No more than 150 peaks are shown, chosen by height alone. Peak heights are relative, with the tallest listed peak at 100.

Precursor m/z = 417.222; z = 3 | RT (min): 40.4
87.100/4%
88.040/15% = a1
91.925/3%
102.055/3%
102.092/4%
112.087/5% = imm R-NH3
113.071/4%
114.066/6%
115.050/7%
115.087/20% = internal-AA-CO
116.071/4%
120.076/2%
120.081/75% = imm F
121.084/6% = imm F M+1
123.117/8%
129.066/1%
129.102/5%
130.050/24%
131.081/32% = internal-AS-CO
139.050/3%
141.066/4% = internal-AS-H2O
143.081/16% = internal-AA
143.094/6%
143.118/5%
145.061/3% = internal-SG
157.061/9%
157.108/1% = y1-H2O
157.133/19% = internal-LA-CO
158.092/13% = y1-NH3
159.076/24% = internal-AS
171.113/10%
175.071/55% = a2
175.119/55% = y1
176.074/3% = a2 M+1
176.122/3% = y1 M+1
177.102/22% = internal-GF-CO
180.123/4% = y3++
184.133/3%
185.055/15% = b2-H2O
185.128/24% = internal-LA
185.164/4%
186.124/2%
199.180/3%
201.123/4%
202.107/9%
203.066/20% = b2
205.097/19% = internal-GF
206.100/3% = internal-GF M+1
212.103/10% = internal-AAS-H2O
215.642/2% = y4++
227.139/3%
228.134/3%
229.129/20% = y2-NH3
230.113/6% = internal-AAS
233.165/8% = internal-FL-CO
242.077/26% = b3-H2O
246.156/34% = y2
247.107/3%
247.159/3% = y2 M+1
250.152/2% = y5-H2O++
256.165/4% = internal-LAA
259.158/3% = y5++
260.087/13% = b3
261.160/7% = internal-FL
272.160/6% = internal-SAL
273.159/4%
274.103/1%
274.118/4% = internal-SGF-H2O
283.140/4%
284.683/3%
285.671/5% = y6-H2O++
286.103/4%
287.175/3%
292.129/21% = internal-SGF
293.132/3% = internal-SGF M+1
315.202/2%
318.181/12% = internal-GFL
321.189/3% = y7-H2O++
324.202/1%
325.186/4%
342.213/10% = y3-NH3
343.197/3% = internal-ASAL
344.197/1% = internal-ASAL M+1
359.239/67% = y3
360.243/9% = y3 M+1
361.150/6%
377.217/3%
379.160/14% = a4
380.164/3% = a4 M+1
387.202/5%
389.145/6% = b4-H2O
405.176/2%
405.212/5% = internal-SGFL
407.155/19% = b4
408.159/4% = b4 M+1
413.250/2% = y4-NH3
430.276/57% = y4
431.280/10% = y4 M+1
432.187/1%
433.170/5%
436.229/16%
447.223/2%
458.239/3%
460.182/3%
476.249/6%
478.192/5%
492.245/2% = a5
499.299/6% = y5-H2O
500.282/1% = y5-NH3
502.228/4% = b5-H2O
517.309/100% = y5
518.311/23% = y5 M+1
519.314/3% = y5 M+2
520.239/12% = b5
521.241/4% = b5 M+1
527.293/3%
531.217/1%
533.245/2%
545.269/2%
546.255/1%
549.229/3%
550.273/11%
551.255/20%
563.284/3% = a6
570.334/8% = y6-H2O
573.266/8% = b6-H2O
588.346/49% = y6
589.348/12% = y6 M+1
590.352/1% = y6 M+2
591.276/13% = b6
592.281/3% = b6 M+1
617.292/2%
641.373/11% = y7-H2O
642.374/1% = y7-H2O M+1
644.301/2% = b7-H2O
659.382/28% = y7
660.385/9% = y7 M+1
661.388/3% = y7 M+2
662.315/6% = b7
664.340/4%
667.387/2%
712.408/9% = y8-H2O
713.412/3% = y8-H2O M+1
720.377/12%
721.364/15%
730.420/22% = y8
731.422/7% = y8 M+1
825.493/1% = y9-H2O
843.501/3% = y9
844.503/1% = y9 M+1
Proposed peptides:
1. DSGFLAAASALAR	secure, 99%
Modifications: none; Elemental formula: C54H88N16O18; Calculated mass: 1248.6463 Da; Source protein: Pyrophosphate--fructose 6-phosphate 1-phosphotransferase (pfp, F4LRZ2); Residues: 182-194; Observed mass: 1248.644 Da; Residues the ladder does not order: D1-S2

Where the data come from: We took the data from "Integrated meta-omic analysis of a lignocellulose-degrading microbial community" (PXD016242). Experimental condition: organism: SEM1b microbial consortium (Ruminiclostridium thermocellum, Coprothermobacter proteolyticus, Methanothermobacter thermautotrophicus and others); material: cells from culture; medium: spruce cellulose medium; time: 13 h. Digested with trypsin. Fragmentation: HCD; instrument: Q Exactive.